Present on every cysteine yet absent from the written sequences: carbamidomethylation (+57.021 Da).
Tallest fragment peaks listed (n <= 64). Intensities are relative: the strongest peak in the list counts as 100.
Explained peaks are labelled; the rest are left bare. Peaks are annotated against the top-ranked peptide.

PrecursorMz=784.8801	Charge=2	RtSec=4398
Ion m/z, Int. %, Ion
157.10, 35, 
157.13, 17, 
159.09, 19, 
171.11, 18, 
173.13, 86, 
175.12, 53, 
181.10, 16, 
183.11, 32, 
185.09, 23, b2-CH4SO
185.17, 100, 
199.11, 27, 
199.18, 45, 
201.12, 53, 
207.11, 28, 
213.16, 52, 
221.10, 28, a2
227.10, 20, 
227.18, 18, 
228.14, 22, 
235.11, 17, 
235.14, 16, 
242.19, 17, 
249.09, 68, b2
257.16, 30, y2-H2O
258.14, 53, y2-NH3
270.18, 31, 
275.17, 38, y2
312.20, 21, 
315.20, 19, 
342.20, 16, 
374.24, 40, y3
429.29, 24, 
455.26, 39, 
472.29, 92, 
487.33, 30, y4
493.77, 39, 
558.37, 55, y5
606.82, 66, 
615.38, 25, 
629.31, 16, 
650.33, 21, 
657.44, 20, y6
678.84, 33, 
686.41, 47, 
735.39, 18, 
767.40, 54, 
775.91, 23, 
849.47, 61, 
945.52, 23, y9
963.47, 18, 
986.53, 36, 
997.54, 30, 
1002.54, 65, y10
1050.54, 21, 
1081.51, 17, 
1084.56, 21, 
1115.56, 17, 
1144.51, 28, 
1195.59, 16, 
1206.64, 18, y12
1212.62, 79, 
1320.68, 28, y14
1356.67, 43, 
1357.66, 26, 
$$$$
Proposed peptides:
1) M(+15.99)TGGGFGGCAVALVQK [almost certain]
Chemical formula: C66H109N19O21S2
Backbone bonds with an ion: 9 of 15
Measured neutral mass: 1567.746 Da
Order not shown by the fragments: M1-T2, G5-F6, G8-A10, Q15-K16

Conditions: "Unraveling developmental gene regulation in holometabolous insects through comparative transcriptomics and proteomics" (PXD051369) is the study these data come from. Source species: Bombyx mori. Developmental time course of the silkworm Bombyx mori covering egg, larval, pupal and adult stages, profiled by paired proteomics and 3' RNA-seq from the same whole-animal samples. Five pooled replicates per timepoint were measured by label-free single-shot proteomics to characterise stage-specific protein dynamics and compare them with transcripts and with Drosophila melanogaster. Conditions of this sample: material: whole animal; time: pupa, day 3 post-pupation; stage: pupa. Cleaved with trypsin. Fragmentation by HCD; spectra measured on Orbitrap Exploris 480.